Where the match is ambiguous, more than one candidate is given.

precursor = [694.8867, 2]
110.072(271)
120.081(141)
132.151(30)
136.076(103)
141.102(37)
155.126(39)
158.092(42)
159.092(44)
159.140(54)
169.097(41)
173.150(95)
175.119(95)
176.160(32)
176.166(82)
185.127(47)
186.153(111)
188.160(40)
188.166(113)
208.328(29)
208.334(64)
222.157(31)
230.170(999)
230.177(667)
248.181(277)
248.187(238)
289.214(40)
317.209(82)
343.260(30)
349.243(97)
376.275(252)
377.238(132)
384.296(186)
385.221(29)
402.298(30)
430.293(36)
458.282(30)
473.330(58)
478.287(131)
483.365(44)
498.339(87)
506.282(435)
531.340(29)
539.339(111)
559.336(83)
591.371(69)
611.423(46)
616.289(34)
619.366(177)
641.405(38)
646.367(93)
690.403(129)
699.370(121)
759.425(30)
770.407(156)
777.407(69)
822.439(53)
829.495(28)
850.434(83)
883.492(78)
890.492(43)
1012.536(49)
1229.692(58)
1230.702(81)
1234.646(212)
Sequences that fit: {"[+229.1629]-FEIAC[+57.0215]YK[+229.1629]": "confident"}
Mods: a TMT 6/10/11-plex tag on the N-terminus, carbamidomethylation on C5 and a TMT 6/10/11-plex tag on K7 | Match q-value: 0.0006 | Observed mass: 1387.759 Da
What each peak is: 120.081 (Imm-F), 136.076 (Imm-Y), 230.170 (intact tag), 349.243 (a(1)), 376.275 (y(1)), 377.238 (b(1)), 478.287 (a(2)), 506.282 (b(2)), 539.339 (y(2)), 591.371 (a(3)), 619.366 (b(3)), 690.403 (b(4)), 699.370 (y(3)), 770.407 (y(4)), 822.439 (a(5)), 850.434 (b(5)), 883.492 (y(5)), 1012.536 (y(6))

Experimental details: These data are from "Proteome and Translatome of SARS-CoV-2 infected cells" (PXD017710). organism=Homo sapiens. The protease used was trypsin. Acquired on Q Exactive HF with HCD.